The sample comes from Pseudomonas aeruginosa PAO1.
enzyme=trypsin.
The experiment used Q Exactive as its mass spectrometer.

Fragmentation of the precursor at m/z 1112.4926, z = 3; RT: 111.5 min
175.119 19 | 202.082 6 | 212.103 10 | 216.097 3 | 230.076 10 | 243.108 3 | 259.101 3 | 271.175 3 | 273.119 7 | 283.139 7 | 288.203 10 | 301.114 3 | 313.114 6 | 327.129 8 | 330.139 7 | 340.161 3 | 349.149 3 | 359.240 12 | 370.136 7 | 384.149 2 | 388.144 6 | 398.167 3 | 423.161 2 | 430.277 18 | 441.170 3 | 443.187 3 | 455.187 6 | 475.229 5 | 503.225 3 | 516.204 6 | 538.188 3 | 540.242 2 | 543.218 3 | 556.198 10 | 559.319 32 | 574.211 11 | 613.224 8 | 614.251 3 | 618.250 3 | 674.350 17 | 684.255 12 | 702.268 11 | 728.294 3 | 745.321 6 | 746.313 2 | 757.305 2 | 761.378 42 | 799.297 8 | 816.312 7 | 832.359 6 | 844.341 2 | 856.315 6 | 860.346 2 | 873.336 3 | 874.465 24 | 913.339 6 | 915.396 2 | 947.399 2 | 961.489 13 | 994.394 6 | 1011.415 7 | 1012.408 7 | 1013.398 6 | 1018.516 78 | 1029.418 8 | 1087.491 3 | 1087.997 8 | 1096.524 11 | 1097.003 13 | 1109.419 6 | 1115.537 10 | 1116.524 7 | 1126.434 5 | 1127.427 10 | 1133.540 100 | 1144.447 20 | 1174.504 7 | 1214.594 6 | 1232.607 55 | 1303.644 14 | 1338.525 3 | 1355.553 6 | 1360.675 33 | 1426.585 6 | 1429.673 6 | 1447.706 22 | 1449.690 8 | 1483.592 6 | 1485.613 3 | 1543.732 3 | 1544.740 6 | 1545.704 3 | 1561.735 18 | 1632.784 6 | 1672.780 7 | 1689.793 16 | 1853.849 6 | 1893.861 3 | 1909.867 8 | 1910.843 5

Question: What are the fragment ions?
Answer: 175.12 [y1 +R] | 288.20 [y2 +L] | 359.24 [y3 +A] | 430.28 [y4 +A] | 559.32 [y5 +E] | 674.35 [y6 +D] | 761.38 [y7 +S] | 874.47 [y8 +L] | 961.49 [y9 +S] | 1018.52 [y10 +G] | 1133.54 [y11 +D] | 1232.61 [y12 +V] | 1303.64 [y13 +A] | 1360.68 [y14 +G] | 1447.71 [y15 +S] | 1561.74 [y16 +N] | 1632.78 [y17 +A] | 1689.79 [y18 +G] | 1909.87 [y20 +GY] | 1096.52 [y23(2+) +PNA] | 230.08 [b3 +GGD] | 301.11 [b4 +A] | 388.14 [b5 +S] | 574.21 [b7 +GE] | 702.27 [b9 +GA] | 816.31 [b10 +N] | 873.34 [b11 +G] | 1029.42 [b13 +GV] | 1144.45 [b14 +D] | 1355.55 [b16 +PN] | 1426.59 [b17 +A] | 1483.59 [b18 +G] | 271.18 [y2-NH3] | 1115.54 [y11-H2O] | 1116.52 [y11-NH3] | 1214.59 [y12-H2O] | 1429.67 [y15-H2O] | 1543.73 [y16-H2O] | 1544.74 [y16-NH3] | 1672.78 [y18-NH3] | 1087.49 [y23-H2O(2+)] | 1088.00 [y23-NH3(2+)] | 370.14 [b5-H2O] | 556.20 [b7-H2O] | 613.22 [b8-H2O] | 684.26 [b9-H2O] | 799.30 [b10-NH3] | 856.32 [b11-NH3] | 913.34 [b12-NH3] | 1011.42 [b13-H2O] | 1012.41 [b13-NH3] | 1126.43 [b14-H2O] | 1127.43 [b14-NH3] | 1338.53 [b16-NH3] | 202.08 [a3] | 273.12 [a4] | 212.10 [PN internal] | 216.10 [ASG internal] | 243.11 [GAN internal] | 259.10 [NSG internal] | 283.14 [PNA internal] | 327.13 [DPN internal] | 330.14 [GANS internal] | 340.16 [PNAG internal] | 349.15 [AGYG internal] | 398.17 [DPNA internal] | 503.23 [PNAGY internal]

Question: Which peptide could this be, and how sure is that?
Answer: GGDASGEGANGGVDPNAGYGANSGAVDGSLSDEAALR
Posterior probability: 99%

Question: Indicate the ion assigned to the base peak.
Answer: The signal at m/z 1133.540 is annotated y11: the last 11 residues (DGSLSDEAALR), charge 1+.

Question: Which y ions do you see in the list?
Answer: y1, y2, y3, y4, y5, y6, y7, y8, y9, y10, y11, y12, y13, y14, y15, y16, y17, y18, y20 and y23.

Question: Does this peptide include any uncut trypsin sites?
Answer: Zero missed sites.

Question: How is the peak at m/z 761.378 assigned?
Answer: m/z 761.378 is y7: the last 7 residues (SDEAALR), charge 1+.